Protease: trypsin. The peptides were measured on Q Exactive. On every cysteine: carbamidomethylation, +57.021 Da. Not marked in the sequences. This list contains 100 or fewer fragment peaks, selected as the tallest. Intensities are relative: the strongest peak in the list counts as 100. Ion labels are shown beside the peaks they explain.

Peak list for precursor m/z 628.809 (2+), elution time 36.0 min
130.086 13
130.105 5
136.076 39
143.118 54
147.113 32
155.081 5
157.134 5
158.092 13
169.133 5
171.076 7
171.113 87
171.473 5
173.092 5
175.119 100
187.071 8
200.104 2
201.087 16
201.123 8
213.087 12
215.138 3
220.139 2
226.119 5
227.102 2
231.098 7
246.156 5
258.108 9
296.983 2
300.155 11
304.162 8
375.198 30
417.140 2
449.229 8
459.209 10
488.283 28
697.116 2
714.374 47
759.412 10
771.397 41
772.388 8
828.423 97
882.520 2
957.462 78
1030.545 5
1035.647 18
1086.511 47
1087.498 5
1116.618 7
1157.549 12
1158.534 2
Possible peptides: no confident match
Measured neutral mass: 1255.603 Da